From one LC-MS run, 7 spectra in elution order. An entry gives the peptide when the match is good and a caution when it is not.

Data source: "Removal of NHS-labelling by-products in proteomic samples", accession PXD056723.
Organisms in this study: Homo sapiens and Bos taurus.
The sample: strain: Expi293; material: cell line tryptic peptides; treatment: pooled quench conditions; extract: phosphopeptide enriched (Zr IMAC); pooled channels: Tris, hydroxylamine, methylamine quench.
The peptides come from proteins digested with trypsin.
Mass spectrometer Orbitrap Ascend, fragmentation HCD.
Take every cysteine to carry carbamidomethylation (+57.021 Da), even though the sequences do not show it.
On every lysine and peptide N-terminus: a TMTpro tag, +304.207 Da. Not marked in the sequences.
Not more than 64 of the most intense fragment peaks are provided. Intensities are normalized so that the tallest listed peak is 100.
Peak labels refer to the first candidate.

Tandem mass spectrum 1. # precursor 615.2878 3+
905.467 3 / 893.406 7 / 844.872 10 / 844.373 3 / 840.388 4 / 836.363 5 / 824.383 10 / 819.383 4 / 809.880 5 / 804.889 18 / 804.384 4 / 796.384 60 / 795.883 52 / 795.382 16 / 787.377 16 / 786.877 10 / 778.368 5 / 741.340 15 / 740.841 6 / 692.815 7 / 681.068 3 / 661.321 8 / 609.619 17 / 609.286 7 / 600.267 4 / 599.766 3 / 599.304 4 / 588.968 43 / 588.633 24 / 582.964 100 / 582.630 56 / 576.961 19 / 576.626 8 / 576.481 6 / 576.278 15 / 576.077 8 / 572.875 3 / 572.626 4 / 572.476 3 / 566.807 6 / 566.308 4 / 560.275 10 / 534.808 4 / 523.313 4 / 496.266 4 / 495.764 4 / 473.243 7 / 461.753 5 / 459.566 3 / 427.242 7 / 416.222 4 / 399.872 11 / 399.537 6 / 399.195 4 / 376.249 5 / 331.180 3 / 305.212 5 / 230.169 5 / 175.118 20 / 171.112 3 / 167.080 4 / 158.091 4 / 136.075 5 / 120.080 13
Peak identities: 582.964 -> parent-H3PO4(3+) 13C, 582.630 -> parent-H3PO4(3+), 175.118 -> y1, 609.619 -> parent-NH3(3+), 120.080 -> F immonium, 824.383 -> y8, 560.275 -> y6, 661.321 -> y7, 609.286 -> parent-H2O(3+), 473.243 -> y5, 893.406 -> y9-H3PO4, 427.242 -> b5(2+), 376.249 -> b1, 461.753 -> b6-H3PO4(2+), 136.075 -> Y immonium, 305.212 -> intact tag, 399.195 -> y4-NH3, 158.091 -> y1-NH3, 416.222 -> y4, 523.313 -> b2
Best candidate: AFSSRS[+79.9663]YTSGPGSR
Certainty: probable, 90%
Other possibilities: none close
Calculated monoisotopic mass: 1842.8586 Da
Intensity explained: 40%

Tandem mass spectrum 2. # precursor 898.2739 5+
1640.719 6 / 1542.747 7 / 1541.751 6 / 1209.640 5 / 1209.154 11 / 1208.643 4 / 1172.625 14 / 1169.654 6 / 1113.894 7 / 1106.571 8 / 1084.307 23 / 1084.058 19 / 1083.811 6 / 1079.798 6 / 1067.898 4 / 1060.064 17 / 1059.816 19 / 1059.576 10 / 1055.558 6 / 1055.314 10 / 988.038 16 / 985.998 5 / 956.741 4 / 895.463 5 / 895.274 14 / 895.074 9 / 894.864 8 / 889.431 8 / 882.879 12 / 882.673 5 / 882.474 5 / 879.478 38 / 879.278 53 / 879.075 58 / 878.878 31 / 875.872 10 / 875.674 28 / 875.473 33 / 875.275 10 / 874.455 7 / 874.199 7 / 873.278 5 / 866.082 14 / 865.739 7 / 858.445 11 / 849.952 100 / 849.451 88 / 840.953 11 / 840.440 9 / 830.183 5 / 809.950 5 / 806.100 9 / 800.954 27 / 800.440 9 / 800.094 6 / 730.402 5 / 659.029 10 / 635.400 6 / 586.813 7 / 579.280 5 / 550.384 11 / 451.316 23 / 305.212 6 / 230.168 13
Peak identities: 451.316 -> y1, 1172.625 -> y8, 550.384 -> y2, 1209.154 -> b20-H3PO4(2+) 13C, 894.864 -> parent-NH3(5+), 586.813 -> y8(2+), 305.212 -> intact tag, 1067.898 -> b24(3+), 1208.643 -> b20-H3PO4(2+)
Best candidate: T[+79.9663]AAKGEAAAERPGEAAVASSPSKANGQENGHVK
Certainty: outside chance, 30%
Other possibilities: TAAKGEAAAERPGEAAVASS[+79.9663]PSKANGQENGHVK, outside chance, 20%; TAAKGEAAAERPGEAAVAS[+79.9663]SPSKANGQENGHVK, outside chance, 5%; something else, uncertain, 45%
These differ only in where the modification sits.

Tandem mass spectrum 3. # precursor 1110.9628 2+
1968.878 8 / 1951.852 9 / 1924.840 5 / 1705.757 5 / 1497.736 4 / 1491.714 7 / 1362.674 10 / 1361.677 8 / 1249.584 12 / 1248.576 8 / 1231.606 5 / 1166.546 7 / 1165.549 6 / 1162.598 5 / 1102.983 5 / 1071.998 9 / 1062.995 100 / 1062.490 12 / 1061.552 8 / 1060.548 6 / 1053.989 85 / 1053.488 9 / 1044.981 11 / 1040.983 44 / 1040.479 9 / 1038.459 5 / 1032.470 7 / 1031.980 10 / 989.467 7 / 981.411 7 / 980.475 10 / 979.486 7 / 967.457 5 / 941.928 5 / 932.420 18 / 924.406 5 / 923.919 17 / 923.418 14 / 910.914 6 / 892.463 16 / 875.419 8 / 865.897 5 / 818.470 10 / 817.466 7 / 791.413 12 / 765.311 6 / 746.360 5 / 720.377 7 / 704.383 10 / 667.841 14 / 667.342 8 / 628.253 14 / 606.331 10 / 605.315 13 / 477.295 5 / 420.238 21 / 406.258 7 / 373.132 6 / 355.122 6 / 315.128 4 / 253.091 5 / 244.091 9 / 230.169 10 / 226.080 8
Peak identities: 420.238 -> b1, 628.253 -> y5, 605.315 -> b3, 704.383 -> b4, 1061.552 -> b7 13C, 817.466 -> b5, 1060.548 -> b7, 765.311 -> y6
Best candidate: DGQVINETS[+79.9663]QHHDDLE
Certainty: uncertain, 60%
Other possibilities: DGQVINET[+79.9663]SQHHDDLE, outside chance, 30%
These differ only in where the modification sits.

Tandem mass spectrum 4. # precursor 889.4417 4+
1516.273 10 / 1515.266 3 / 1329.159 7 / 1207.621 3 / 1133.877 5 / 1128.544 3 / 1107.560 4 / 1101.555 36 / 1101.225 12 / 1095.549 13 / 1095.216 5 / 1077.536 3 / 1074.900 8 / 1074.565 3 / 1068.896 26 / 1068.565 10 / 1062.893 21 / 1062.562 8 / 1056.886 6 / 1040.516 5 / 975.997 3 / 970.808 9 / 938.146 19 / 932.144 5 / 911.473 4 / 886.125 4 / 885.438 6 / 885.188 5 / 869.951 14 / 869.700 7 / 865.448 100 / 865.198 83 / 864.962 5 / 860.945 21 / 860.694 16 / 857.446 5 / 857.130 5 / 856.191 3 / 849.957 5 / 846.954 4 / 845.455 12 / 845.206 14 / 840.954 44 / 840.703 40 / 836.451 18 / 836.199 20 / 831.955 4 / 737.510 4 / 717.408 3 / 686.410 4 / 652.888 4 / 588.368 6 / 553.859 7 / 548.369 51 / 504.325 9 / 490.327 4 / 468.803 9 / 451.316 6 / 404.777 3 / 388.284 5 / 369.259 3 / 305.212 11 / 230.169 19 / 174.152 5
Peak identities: 548.369 -> y2, 305.212 -> intact tag, 468.803 -> b3(2+), 504.325 -> b4(2+), 553.859 -> b5(2+), 885.438 -> parent-NH3(4+) 13C, 451.316 -> y1, 588.368 -> b6-H3PO4(2+), 885.188 -> parent-NH3(4+), 737.510 -> b1, 652.888 -> b7-H3PO4(2+), 404.777 -> b2(2+), 717.408 -> b8-H3PO4(2+), 369.259 -> b1(2+)
Best candidate: KAQAVS[+79.9663]EEEEEEEGKSSS[+79.9663]PK
Certainty: favoured, 65%
Other possibilities: KAQAVS[+79.9663]EEEEEEEGKSS[+79.9663]SPK, outside chance, 15%; KAQAVS[+79.9663]EEEEEEEGKS[+79.9663]SSPK, outside chance, 10%
These differ only in where the modification sits.

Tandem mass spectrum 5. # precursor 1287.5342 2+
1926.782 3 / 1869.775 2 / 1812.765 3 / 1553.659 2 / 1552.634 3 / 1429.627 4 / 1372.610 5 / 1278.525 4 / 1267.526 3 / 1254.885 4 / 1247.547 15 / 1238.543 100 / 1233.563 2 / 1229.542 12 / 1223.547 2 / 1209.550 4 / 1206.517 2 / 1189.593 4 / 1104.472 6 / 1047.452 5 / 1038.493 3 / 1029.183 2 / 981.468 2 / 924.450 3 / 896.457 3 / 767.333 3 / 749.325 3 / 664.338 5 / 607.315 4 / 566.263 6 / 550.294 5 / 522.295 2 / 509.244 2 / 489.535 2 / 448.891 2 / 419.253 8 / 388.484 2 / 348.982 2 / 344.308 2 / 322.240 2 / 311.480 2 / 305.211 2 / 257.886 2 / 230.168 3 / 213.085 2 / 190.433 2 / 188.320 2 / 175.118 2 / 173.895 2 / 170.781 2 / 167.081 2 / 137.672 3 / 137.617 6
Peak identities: 1238.543 -> parent-H3PO4(2+), 419.253 -> b1, 1104.472 -> y14-H3PO4, 566.263 -> y6, 664.338 -> b4, 1047.452 -> y13-H3PO4, 550.294 -> b2, 1372.610 -> b11, 607.315 -> b3, 1278.525 -> parent-H2O(2+), 1429.627 -> b12, 1209.550 -> b10, 1552.634 -> y19-H3PO4, 1812.765 -> y21-H3PO4, 1038.493 -> b8, 896.457 -> a6, 1926.782 -> y23-H3PO4, 749.325 -> y9-H2O, 767.333 -> y9, 924.450 -> b6, 1267.526 -> y15-H3PO4, 1869.775 -> y22-H3PO4, 175.118 -> y1, 509.244 -> y5, 522.295 -> a2, 981.468 -> b7, 305.211 -> intact tag
Best candidate: NMGGPYGGGNYGPGGS[+79.9663]GGSGGYGGR
Certainty: favoured, 70%
Other possibilities: NMGGPYGGGNYGPGGSGGS[+79.9663]GGYGGR, outside chance, 25%
These differ only in where the modification sits.

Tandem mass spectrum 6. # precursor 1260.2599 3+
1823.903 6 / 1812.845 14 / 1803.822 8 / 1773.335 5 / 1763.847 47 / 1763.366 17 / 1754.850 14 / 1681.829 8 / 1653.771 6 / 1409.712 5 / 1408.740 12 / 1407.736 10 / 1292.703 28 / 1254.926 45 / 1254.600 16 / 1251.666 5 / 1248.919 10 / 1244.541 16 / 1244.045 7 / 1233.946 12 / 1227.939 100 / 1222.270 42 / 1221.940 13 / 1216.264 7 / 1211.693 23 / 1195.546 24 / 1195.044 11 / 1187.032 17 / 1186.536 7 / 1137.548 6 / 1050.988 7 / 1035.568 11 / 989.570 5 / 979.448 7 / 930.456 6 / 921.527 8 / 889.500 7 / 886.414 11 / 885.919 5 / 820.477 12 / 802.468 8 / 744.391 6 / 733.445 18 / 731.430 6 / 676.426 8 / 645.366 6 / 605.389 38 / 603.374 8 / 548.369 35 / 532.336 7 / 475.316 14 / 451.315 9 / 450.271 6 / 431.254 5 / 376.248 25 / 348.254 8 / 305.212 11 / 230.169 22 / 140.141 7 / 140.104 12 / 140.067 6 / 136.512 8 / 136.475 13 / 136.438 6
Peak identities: 605.389 -> y3, 548.369 -> y2, 1292.703 -> y11, 376.248 -> b1, 1195.546 -> b23-H3PO4(2+) 13C, 733.445 -> y5, 1187.032 -> b22(2+) 13C, 1244.541 -> b23(2+) 13C, 475.316 -> b2, 820.477 -> y6, 1408.740 -> y12 13C, 1195.044 -> b23-H3PO4(2+), 1035.568 -> y8, 305.212 -> intact tag, 886.414 -> b15(2+) 13C, 1407.736 -> y12, 451.315 -> y1, 676.426 -> y4, 921.527 -> y7, 802.468 -> b6, 348.254 -> a1, 603.374 -> b4, 532.336 -> b3, 889.500 -> b7, 1244.045 -> b23(2+), 1186.536 -> b22(2+), 1137.548 -> b22-H3PO4(2+), 731.430 -> b5, 885.919 -> b15(2+)
Best candidate: AVGAQASVGS[+79.9663]RSEGEGEAASADDGSLNTSGAGPK
Certainty: uncertain, 40%
Other possibilities: AVGAQASVGSRS[+79.9663]EGEGEAASADDGSLNTSGAGPK, outside chance, 25%; AVGAQASVGSRSEGEGEAAS[+79.9663]ADDGSLNTSGAGPK, outside chance, 25%; AVGAQAS[+79.9663]VGSRSEGEGEAASADDGSLNTSGAGPK, outside chance, 5%
These differ only in where the modification sits.

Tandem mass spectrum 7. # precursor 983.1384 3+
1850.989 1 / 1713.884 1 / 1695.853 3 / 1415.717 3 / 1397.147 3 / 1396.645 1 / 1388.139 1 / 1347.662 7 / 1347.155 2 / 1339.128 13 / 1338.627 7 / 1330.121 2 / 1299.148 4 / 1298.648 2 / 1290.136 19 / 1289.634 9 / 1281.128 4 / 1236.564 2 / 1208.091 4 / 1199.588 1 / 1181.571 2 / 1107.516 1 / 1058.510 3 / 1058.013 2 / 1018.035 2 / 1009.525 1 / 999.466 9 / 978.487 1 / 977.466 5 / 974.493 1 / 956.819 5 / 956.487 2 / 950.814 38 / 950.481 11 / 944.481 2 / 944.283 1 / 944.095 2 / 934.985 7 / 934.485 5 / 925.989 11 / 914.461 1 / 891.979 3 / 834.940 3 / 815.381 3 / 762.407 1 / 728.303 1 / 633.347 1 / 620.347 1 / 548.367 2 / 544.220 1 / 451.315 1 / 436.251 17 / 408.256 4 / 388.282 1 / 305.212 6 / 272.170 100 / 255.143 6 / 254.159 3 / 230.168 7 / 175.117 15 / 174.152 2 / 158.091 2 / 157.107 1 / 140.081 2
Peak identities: 272.170 -> y2, 1290.136 -> b18-H3PO4(2+) 13C, 436.251 -> b1, 175.117 -> y1, 1339.128 -> b18(2+) 13C, 925.989 -> b11-H3PO4(2+), 950.481 -> parent-H3PO4(3+), 1289.634 -> b18-H3PO4(2+), 999.466 -> y9, 1338.627 -> b18(2+), 255.143 -> y2-NH3, 305.212 -> intact tag, 977.466 -> parent-NH3(3+), 408.256 -> a1, 1208.091 -> b16-NH3(2+), 1058.510 -> b13-NH3(2+), 834.940 -> b9(2+), 815.381 -> y7, 254.159 -> y2-H2O, 1236.564 -> b8, 1330.121 -> b18-NH3(2+), 1058.013 -> b13-H2O(2+), 1018.035 -> b13-H3PO4(2+), 158.091 -> y1-NH3, 1181.571 -> y11-H3PO4, 544.220 -> int PTTED, 978.487 -> b6, 1107.516 -> b7, 157.107 -> y1-H2O, 762.407 -> b4
Best candidate: MPTQSEEEKLS[+79.9663]PSPTTEDPR
Certainty: secure, 98%
Other possibilities: none close
Calculated monoisotopic mass: 2946.4179 Da
Intensity explained: 69%